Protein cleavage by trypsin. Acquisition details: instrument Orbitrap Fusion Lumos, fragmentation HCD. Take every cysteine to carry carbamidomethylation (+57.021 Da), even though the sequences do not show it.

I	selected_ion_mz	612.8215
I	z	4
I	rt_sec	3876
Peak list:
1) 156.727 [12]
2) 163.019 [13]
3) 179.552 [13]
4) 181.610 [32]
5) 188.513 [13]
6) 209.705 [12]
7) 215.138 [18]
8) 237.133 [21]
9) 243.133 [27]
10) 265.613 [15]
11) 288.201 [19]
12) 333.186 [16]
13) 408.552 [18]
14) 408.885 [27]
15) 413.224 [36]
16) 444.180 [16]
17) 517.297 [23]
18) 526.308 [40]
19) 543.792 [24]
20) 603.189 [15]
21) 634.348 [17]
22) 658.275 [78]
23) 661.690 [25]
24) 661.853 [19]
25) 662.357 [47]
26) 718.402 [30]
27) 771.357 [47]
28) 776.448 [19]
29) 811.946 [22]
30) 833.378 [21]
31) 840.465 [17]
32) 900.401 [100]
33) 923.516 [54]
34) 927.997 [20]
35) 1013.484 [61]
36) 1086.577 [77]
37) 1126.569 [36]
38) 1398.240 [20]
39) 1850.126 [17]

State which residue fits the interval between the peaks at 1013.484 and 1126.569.
Here the gap is 113.085, a match for leucine or isoleucine (L/I) with its residue mass of 113.084.

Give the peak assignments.
- y(3), 413.224
- y(4), 526.308
- y(6), 776.448
- y(7), 923.516
- y(8), 1086.577
- y(8) 2+, 543.792
- y(9) 3+, 408.552
- y(10) 2+, 661.853
- y(11) 2+, 718.402
- b(5), 658.275
- b(6), 771.357
- b(7), 900.401
- b(8), 1013.484
- b(9), 1126.569
- internal IE-CO, 215.138
- internal VH, 237.133
- internal IE, 243.133
- y(9) 3+ 13C, 408.885

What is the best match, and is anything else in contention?
#1 ERQEDIELLVHYFLHLHTR, probability 99%

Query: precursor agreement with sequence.
The calculated m/z is 612.8250, so the error is -5.7 ppm.